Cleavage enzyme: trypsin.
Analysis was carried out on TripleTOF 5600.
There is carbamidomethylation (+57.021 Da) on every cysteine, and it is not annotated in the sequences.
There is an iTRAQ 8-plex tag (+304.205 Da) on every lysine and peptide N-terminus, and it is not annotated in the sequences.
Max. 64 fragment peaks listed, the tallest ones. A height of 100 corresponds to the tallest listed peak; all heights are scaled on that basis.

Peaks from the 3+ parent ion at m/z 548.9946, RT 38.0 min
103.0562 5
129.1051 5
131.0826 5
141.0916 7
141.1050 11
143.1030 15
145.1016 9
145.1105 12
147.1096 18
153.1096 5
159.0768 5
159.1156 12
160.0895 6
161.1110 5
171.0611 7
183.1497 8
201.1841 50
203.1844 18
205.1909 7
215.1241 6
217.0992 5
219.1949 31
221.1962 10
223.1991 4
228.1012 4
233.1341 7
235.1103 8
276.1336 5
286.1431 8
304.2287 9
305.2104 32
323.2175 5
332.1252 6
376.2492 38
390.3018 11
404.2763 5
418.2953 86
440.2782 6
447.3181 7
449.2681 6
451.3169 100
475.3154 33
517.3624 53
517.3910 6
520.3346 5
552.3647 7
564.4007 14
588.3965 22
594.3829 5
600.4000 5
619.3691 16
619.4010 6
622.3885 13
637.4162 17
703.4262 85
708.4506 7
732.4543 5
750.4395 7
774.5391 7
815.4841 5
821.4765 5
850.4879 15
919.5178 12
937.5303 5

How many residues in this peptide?
A total of 10 residues.

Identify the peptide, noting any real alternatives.
1) IVADFSASVK 0.99

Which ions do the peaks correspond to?
y1 451.32
b1 418.30
b4 703.43
b2 517.36
whole tag 305.21
b3 588.40
y3 637.42
b5 850.49
b6-H2O 919.52
a1 390.30
y4 708.45
y3-H2O 619.40
b6 937.53
internal SA-CO 131.08
internal SA 159.08

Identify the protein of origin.
GMP synthase [glutamine-hydrolyzing] (Gmps, Q3THK7), residues 468 to 477.

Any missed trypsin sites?
None present.

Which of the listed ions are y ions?
y1, y3 and y4.

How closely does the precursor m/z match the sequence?
-5.3 ppm, based on a calculated m/z of 548.9975.